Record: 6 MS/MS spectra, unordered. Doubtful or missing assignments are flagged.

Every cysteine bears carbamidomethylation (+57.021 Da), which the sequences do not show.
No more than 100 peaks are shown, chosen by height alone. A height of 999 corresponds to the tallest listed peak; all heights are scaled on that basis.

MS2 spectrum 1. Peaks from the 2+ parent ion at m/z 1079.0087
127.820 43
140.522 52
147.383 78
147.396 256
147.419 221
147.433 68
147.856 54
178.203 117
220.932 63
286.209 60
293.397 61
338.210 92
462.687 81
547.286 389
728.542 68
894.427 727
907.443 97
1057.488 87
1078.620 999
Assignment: [Gln->pyro-Glu]-QIIASQSSTSNYPSYPSSTR
Probability correct: 60%
Close rivals: none found
Labelled peaks:
* 547.286 = y5
* 894.427 = y8
* 1057.488 = y9
* 338.210 = b3

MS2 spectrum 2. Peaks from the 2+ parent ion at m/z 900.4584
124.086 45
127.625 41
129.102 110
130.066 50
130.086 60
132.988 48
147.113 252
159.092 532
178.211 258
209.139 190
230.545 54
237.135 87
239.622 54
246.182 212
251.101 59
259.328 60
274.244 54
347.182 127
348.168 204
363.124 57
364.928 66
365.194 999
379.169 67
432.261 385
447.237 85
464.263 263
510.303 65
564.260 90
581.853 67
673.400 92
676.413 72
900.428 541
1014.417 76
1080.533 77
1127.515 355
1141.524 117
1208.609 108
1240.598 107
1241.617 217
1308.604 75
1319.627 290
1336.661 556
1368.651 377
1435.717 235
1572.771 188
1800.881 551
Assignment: LNHVQQDYELQWVK
Probability correct: 99%
Close rivals: none found
Error: +1.1 ppm
Share of listed intensity explained: 69%
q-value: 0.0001
Labelled peaks:
* 147.113 = y1
* 246.182 = y2
* 432.261 = y3
* 673.400 = y5
* 1080.533 = y8
* 1208.609 = y9
* 1336.661 = y10
* 1435.717 = y11
* 1572.771 = y12
* 365.194 = b3
* 464.263 = b4
* 1127.515 = b9
* 564.260 = b9^2+
* 1240.598 = b10
* 1368.651 = b11
* 129.102 = y1-18
* 130.086 = y1-17
* 1319.627 = y10-17
* 347.182 = b3-18
* 348.168 = b3-17
* 447.237 = b4-17
* 209.139 = int HV-28
* 237.135 = int HV
* 159.092 = W immonium

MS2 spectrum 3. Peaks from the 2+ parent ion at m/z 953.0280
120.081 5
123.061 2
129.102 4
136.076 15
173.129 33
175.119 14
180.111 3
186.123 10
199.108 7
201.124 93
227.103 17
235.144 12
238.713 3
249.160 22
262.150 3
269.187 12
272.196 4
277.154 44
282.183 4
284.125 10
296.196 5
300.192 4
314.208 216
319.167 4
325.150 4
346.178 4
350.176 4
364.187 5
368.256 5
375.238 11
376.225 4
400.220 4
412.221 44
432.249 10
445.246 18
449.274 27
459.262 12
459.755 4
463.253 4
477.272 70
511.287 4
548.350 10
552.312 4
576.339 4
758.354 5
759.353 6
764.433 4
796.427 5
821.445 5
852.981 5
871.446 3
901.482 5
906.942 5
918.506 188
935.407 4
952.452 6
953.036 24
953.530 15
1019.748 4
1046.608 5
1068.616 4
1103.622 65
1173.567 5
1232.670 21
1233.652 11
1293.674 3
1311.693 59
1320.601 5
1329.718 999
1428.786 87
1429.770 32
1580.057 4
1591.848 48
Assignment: SILYVPEGKPGLFELSR
Probability correct: 99%
Close rivals: none found
Error: +0.4 ppm
Share of listed intensity explained: 87%
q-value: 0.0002
Labelled peaks:
* 175.119 = y1
* 262.150 = y2
* 375.238 = y3
* 764.433 = y6
* 821.445 = y7
* 918.506 = y8
* 459.755 = y8^2+
* 1046.608 = y9
* 1103.622 = y10
* 552.312 = y10^2+
* 1232.670 = y11
* 1329.718 = y12
* 1428.786 = y13
* 1591.848 = y14
* 796.427 = y14^2+
* 201.124 = b2
* 314.208 = b3
* 477.272 = b4
* 576.339 = b5
* 901.482 = y8-17
* 296.196 = b3-18
* 459.262 = b4-18
* 173.129 = a2
* 449.274 = a4
* 186.123 = int GK
* 199.108 = int PE-28
* 227.103 = int PE
* 249.160 = int LY-28
* 277.154 = int LY
* 284.125 = int PEG
* 376.225 = int LYV
* 412.221 = int PEGK
* 120.081 = F immonium
* 136.076 = Y immonium

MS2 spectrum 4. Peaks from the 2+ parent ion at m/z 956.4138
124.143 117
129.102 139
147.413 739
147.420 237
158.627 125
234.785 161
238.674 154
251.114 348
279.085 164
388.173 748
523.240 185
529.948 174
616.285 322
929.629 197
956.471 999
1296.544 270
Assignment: [Acetyl]-AHHVEPMDIDSDFDNK
Probability correct: 60%
Close rivals: none found
Labelled peaks:
* 1296.544 = y11
* 251.114 = b2
* 388.173 = b3
* 616.285 = b5
* 129.102 = y1-18

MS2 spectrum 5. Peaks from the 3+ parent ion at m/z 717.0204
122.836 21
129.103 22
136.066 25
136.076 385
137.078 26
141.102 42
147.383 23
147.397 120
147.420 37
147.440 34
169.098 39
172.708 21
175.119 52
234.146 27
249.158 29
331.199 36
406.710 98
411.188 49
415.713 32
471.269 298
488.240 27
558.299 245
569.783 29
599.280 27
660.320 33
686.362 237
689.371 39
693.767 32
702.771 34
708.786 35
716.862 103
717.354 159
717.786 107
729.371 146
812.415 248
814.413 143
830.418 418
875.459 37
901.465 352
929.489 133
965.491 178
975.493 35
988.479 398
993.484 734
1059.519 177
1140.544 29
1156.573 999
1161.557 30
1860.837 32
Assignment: RPM[Oxidation]SGALTYPASSQQSPAQR
Probability correct: 99%
Close rivals: none found
Error: +0.5 ppm
Share of listed intensity explained: 78%
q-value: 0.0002
Labelled peaks:
* 175.119 = y1
* 471.269 = y4
* 558.299 = y5
* 686.362 = y6
* 814.413 = y7
* 988.479 = y9
* 1059.519 = y10
* 1156.573 = y11
* 660.320 = y12^2+
* 729.371 = b7
* 830.418 = b8
* 415.713 = b8^2+
* 993.484 = b9
* 569.783 = y11-18^2+
* 812.415 = b8-18
* 406.710 = b8-18^2+
* 929.489 = b9-64
* 488.240 = b9-18^2+
* 965.491 = a9
* 141.102 = int PA-28
* 169.098 = int PA
* 599.280 = int PASSQQ
* 136.076 = Y immonium
* 137.078 = Y immonium M+1

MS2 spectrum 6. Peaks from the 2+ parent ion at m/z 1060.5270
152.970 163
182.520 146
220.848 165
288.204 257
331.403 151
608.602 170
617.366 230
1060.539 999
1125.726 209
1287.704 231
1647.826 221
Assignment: ISGSQSSDAENQSLVLTDLR
Probability correct: 60%
Close rivals: none found
Labelled peaks:
* 288.204 = y2
* 617.366 = y5
* 1287.704 = y11
* 1647.826 = y15

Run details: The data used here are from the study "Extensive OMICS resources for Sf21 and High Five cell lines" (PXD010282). Species listed for the study: Spodoptera frugiperda and Trichoplusia ni. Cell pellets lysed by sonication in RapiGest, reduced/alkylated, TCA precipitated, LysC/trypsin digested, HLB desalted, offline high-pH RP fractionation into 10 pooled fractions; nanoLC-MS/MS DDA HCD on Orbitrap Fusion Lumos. The enzyme used for digestion was trypsin. The software merged each recognised isotope cluster into one peak at charge 1.